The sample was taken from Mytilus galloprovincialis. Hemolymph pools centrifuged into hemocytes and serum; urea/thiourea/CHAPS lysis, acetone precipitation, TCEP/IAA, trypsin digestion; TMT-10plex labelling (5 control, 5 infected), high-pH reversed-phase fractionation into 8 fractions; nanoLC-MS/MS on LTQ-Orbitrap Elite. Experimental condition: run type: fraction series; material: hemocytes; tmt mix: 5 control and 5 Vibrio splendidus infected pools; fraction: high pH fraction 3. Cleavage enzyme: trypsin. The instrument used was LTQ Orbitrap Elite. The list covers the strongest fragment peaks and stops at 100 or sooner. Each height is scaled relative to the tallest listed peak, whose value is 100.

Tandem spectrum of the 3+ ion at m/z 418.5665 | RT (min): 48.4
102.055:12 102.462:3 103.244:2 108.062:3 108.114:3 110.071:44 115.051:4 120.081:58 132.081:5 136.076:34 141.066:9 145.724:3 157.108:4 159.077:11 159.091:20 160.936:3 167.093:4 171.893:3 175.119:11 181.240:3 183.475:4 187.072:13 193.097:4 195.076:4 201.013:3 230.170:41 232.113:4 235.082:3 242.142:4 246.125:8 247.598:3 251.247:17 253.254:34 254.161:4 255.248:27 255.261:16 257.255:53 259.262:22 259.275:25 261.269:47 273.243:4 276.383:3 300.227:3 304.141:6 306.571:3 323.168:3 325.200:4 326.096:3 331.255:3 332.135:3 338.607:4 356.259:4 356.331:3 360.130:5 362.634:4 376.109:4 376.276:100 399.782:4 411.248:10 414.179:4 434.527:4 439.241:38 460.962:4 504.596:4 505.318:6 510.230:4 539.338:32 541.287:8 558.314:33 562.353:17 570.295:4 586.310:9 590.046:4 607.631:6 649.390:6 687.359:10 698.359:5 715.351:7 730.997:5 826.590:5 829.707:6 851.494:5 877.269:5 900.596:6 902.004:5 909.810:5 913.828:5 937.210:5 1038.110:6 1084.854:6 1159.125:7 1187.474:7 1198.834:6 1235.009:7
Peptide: RPANFEYK(tmt), probability 0.99
Modified residues: a TMT 6/10/11-plex tag on K8; Formula: C55[13C]4H89N14[15N]O15; Precursor mass error: +0.8 ppm; Matched intensity: 37%; Source protein: NAD(P)H oxidase (H2O2-forming) (MGAL_10B003361, A0A8B6EV54); Taxon: Mytilus galloprovincialis; Precursor neutral mass: 1252.678 Da; Order taken from the database: R1-P2
Annotated peaks: 102.055 = immonium E | 120.081 = immonium F | 136.076 = immonium Y | 230.170 = tag ion | 254.161 = b2+ | 325.200 = b3+ | 376.276 = y1+ | 411.248 = a4+ | 439.241 = b4+ | 539.338 = y2+ | 558.314 = a5+ | 586.310 = b5+ | 687.359 = a6+ | 715.351 = b6+